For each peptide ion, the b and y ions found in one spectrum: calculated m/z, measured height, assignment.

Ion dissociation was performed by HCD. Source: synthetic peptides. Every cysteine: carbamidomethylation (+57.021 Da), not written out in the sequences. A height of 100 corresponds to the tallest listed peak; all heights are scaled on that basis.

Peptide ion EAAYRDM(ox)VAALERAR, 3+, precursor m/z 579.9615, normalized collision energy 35
175.119 76 y1
201.087 55 b2
201.632 100 y3^2
246.156 26 y2
266.154 8 y4^2
272.124 19 b3
322.696 19 y5^2
358.214 26 y6^2
393.733 35 y7^2
402.257 16 y3
427.179 3 b7^2
443.267 39 y8^2
476.713 3 b8^2
516.785 26 y9^2
531.300 23 y4
574.298 97 y10^2
591.289 16 b5
644.384 19 y5
706.315 44 b6
715.421 32 y6
733.880 5 y12^2
746.864 10 b13^2
782.383 5 b14^2
786.458 16 y7
804.917 3 y14^2
853.351 13 b7
952.419 5 b8
1094.494 5 b10
1336.620 3 b12

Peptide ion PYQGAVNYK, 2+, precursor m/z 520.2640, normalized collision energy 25
147.113 8 y1
261.123 63 b2
310.176 8 y2
389.182 36 b3
390.206 3 y7^2
424.219 13 y3
446.203 3 b4
471.738 12 y8^2
517.241 5 b5
523.287 7 y4
594.325 6 y5
616.309 6 b6
651.346 77 y6
730.352 4 b7
779.405 100 y7
893.415 3 b8
942.468 63 y8

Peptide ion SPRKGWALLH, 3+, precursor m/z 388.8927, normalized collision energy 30
156.077 100 y1
185.092 1 b2
235.148 2 b4^2
263.658 4 b5^2
269.161 22 y2
320.184 1 y5^2
341.193 2 b3
348.695 3 y6^2
356.698 7 b6^2
382.245 11 y3
392.217 10 b7^2
448.759 17 b8^2
453.282 21 y4
469.288 7 b4
490.793 3 y8^2
505.301 6 b9^2
526.310 8 b5
539.319 13 y9^2
696.383 3 y6
783.426 6 b7
896.510 6 b8